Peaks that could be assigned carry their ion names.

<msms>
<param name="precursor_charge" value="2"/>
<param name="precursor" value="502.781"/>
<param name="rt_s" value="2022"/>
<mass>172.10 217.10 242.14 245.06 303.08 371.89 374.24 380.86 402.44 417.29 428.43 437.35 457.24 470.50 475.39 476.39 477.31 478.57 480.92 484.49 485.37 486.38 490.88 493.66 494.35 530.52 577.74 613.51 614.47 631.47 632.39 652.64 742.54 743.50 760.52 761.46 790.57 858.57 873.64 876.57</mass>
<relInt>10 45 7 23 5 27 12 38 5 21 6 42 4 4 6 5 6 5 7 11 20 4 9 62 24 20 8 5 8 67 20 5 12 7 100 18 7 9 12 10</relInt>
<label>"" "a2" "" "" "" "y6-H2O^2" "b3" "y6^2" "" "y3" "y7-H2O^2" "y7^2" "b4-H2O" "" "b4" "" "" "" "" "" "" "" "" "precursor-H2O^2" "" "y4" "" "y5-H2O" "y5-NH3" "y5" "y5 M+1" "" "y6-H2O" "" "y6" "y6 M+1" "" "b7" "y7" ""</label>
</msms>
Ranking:
#1 MLETLNRK (99%)
Modified residues: none
Chemical formula: C42H77N13O13S
Intensity explained: 75%
Protein match: Aspartate-semialdehyde dehydrogenase (asd, A0A0H3KGC8)
Protein positions: 17-24
Organism: Staphylococcus aureus
Measured neutral mass: 1003.547 Da
Residues the ladder does not order: N6-R7

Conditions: The biological material was derived from Staphylococcus aureus subsp. aureus str. Newman. Peptides were generated by digestion with trypsin. Spectra were acquired by CID fragmentation. Expect fragment mass errors of up to 0.5 m/z.